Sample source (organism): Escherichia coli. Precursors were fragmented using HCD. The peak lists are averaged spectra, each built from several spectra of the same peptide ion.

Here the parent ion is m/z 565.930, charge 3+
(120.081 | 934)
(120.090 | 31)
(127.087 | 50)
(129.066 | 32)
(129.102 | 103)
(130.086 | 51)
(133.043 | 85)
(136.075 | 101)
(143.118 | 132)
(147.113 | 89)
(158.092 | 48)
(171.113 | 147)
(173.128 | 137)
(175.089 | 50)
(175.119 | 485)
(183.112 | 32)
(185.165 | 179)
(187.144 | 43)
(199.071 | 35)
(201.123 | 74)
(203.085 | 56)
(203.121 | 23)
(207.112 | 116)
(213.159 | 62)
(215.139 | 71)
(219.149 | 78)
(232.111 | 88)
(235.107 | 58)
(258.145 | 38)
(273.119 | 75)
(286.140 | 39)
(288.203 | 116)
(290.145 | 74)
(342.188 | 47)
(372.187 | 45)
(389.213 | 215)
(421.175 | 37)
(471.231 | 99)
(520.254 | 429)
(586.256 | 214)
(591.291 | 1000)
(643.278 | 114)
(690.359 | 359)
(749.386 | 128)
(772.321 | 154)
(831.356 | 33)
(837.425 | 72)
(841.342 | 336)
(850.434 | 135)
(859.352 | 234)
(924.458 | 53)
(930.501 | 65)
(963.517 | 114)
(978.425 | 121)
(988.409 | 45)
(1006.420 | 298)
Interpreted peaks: y1 +R 175.119, y2 +D 290.145, y3 +V 389.213, y4 +M 520.254, y5 +A 591.291, y6 +V 690.359, y7 +F 837.425, y8 +S 924.458, b3 +RAN 342.188, b4 +E 471.231, b5 +N(+0.98) 586.256, b6 +G 643.278, b7 +E 772.321, b8 +S 859.352, b9 +F 1006.420, y1-NH3 158.092, y2-NH3 273.119, y3-NH3 372.187, b8-H2O 841.342, b8-H2O++ 421.175, b9-H2O 988.409, a8 831.356, a9 978.425, int VA-CO 143.118, int VA 171.113, int AM-CO 175.089, int AM 203.085, int SF-CO 207.112, int SF 235.107, imm. F 120.081
Match: RANEN(+0.98)GESFVAMVDR
Conf.: secure
Elemental formula: C69H110N22O26S | Theoretical neutral mass: 1694.7682 Da | Share of listed intensity explained: 75% | Cleavages seen: 12 of 14 | Protein: Cysteine--tRNA ligase (cysS, P21888) | Residues: 77-91 | Species: Escherichia coli | Order not shown by the fragments: R1-N3